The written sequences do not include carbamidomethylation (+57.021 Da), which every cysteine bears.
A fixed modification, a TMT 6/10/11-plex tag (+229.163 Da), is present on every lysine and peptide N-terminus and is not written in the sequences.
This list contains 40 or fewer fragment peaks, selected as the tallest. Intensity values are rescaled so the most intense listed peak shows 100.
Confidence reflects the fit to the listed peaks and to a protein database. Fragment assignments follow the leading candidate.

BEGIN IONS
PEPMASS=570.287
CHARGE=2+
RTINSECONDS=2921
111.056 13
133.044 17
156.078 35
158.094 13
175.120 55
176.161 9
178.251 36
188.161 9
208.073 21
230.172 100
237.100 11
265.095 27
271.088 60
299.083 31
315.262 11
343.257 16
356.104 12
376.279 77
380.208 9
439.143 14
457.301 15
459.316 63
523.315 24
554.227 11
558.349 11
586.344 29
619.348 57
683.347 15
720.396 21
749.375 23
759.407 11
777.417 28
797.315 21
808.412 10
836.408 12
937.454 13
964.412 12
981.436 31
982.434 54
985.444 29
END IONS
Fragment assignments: y1 +R (175.120) | y4 +M(diox)SE (554.227) | y6 +NE (797.315) | b1 +I (343.257) | b2 +N (457.301) | b3 +E (586.344) | b4 +M(diox) (749.375) | b5 +S (836.408) | y1-NH3 (158.094) | a1 (315.262) | a3 (558.349) | a5 (808.412) | whole tag (230.172)
Rank 1: INEM(diox)SER (confidence 90%)
Mods: dioxidation on M4; Cleavages seen: 6 of 6; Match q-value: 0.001; Protein: Methyl-accepting chemotaxis sensory transducer (Dhaf_3136, B8G098); Location: 627-633; Protein's organism: Desulfitobacterium hafniense; Neutral mass: 1138.559 Da

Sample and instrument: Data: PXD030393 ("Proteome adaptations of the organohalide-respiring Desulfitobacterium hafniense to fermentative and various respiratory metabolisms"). Material from Desulfitobacterium hafniense DCB-2 was analysed. Recorded for this sample: strain: DCB-2; material: cells; extract: OFF-Gel peptide fraction; fraction: 02. The enzyme used for digestion was trypsin. Fragment spectra were generated by HCD and measured on Orbitrap Fusion Lumos.